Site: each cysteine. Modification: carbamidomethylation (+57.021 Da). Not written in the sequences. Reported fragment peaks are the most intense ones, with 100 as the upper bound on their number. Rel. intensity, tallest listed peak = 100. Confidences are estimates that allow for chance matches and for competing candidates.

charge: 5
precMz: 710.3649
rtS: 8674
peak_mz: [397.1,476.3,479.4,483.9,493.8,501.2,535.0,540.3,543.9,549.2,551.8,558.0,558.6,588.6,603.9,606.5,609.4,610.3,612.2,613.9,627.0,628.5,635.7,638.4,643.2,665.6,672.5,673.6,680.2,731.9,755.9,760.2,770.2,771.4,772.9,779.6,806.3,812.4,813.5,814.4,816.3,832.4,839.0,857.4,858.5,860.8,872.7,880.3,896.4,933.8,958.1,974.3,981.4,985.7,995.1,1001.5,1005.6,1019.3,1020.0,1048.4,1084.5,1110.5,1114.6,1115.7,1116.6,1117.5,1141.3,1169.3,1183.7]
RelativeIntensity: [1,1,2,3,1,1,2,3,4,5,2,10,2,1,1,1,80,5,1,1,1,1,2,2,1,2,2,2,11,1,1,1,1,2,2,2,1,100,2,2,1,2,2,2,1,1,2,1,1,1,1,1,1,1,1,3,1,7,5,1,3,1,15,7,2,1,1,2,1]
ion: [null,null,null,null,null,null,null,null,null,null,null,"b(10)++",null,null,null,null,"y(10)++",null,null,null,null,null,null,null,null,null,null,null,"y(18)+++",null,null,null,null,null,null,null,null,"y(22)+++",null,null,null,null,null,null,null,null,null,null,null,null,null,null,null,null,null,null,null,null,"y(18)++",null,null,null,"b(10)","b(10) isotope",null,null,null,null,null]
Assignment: ITFHGEGDQEPGLEPGDIIIVLDQ(deam)KDHAVFTR (0.20); else ITFHGEGDQEPGLEPGDIIIVLDQKDHAVFTR at M+1 (0.10); else something unlisted (0.70)
Neutral mass: 3546.788 Da

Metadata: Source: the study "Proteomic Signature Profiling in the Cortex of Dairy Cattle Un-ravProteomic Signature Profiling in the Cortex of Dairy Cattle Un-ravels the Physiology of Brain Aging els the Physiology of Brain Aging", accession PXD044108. The origin of the sample is Bos taurus. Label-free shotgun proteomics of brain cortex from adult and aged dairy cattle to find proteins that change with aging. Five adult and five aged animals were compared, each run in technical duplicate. Digested with trypsin. Spectra were recorded on LTQ Orbitrap using CID fragmentation. MS2 resolution: low (0.5 m/z tolerance).